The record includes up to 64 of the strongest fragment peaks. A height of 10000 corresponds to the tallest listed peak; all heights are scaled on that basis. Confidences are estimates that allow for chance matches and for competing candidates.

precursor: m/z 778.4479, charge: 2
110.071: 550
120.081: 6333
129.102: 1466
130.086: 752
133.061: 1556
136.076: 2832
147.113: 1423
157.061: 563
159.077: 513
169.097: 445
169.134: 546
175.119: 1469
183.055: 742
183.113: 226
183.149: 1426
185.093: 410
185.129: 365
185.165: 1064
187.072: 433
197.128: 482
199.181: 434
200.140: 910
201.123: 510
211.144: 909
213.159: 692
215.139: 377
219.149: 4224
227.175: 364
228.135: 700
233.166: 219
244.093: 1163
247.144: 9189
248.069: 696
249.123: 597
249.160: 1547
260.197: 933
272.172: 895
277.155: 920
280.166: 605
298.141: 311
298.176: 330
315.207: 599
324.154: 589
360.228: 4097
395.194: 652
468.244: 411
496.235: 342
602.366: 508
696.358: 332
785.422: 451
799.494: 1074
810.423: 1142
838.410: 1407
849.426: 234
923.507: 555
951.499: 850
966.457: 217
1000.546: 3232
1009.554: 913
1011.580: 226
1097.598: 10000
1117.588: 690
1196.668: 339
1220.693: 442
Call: FVIVPPEATWGVLK - 99%
Elemental formula: C77H118N16O18
Theoretical neutral mass: 1554.8810 Da
Error: +0.2 ppm
Backbone bonds with an ion: 7 of 13
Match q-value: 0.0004
Observed mass: 1554.881 Da
Fragment annotation: 120.081 imm(F), 129.102 y1-H2O+, 130.086 y1-NH3+, 147.113 y1+, 169.134 int VP-CO, 185.165 int VI-CO, 197.128 int VP, 213.159 int VI, 219.149 a2+, 247.144 b2+, 260.197 y2+, 298.141 int PEA, 324.154 int PPE, 360.228 b3+, 395.194 int PPEA, 602.366 y5+, 1000.546 y9+, 1097.598 y10+, 1196.668 y11+

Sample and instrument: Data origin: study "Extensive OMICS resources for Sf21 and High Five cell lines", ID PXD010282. The study covers Spodoptera frugiperda and Trichoplusia ni. Sample conditions: strain: Sf21; material: cells; extract: tryptic peptides, high pH reversed-phase prefractionated; method: MaxQuant Andromeda peak list, HCD FTMS. The protein sample was treated with trypsin for digestion. These are deconvoluted peaks, so an ion of higher charge, the precursor included, can appear at its 1+ m/z.